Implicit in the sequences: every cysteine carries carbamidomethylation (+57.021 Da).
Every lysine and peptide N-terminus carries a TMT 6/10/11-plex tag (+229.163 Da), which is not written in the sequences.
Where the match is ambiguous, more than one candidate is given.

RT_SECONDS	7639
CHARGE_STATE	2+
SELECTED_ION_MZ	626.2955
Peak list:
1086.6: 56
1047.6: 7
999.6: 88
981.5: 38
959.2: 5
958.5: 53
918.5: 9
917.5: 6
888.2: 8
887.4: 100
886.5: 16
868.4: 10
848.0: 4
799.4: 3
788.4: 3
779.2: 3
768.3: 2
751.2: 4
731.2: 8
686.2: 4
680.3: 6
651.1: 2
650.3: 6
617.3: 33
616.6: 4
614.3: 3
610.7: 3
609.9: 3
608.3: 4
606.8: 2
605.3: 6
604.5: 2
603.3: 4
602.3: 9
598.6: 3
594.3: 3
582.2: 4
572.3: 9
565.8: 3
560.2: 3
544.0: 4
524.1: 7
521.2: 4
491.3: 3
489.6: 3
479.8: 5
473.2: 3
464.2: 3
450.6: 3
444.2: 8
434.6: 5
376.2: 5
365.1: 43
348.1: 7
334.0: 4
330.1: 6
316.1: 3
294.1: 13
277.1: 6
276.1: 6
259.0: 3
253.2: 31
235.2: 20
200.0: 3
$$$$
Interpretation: GWEEGVAQM[Oxidation]
Match confidence: 99%
PTMs: oxidation on M9 | Elemental formula: C51[13C]4H83N12[15N]O18S | Precursor error: -3.2 ppm | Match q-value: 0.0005 | Protein match: Peptidyl-prolyl cis-trans isomerase FKBP1A (Fkbp1a, Q62658) | Position in protein: 59-67 | Organism: Rattus norvegicus | Neutral mass: 1250.576 Da | Termini: one end was not made by the enzyme | Residues whose order the peaks leave open: G1-W2
Peak identities: 276.1 = y2-18, 294.1 = y2, 348.1 = y3-17, 365.1 = y3, 464.2 = y4, 473.2 = b2, 521.2 = y5, 602.3 = b3, 603.3 = b3 isotope, 617.3 = parent-18^2+, 650.3 = y6, 651.1 = y6 isotope, 731.2 = b4, 779.2 = y7, 788.4 = b5, 887.4 = b6, 958.5 = b7, 1086.6 = b8

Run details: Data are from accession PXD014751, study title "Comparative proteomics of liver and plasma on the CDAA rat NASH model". The sample originates from Rattus norvegicus. Recorded for this sample: strain: Han Wistar (RjHan:WI); time: 12 weeks on diet; diet: CDAA and CSAA animals mixed in one TMT plex. Digestion enzyme: trypsin. Spectra were acquired by CID fragmentation; the instrument was Orbitrap Fusion Lumos. Fragment tolerance: 0.5 m/z.